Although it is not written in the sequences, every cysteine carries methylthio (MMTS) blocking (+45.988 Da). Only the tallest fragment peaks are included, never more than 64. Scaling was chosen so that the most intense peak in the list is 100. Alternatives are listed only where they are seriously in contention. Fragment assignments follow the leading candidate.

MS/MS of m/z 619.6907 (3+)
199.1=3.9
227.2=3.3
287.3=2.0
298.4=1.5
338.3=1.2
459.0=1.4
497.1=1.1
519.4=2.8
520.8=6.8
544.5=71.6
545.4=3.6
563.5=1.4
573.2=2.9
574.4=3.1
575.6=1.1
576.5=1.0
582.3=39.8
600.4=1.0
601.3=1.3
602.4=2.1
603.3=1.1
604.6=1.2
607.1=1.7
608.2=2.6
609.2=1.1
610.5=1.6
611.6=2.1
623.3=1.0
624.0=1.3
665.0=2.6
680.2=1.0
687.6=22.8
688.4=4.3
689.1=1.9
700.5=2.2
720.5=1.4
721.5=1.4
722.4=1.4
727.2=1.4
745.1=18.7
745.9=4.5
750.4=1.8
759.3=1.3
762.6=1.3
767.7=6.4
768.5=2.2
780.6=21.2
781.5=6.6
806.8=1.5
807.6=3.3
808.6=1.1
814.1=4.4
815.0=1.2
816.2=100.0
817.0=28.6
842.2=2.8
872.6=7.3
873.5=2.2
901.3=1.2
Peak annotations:
573.2	y4
287.3	y4++
687.6	y11++
745.1	y12++ +D
780.6	y13++ +A
520.8	y13+++
816.2	y14++ +A
544.5	y14+++
582.3	y15+++ +L
227.2	b2 +IL
842.2	b15++
Possible identities:
- ILAADKPYILADELRR, probability 0.99
Modified residues: none; Share of listed intensity explained: 69%; Bond coverage: 7 of 15; Organism: Bemisia tabaci

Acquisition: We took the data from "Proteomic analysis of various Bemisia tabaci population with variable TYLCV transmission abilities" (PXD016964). The sample material stems from Bemisia tabaci. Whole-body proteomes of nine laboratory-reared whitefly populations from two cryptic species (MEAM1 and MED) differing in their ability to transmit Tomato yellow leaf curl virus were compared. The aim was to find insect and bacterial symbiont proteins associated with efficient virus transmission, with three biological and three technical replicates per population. Protein cleavage by trypsin. Instrument | LTQ Orbitrap Velos. The fragment scans are low resolution (about ±0.5 m/z).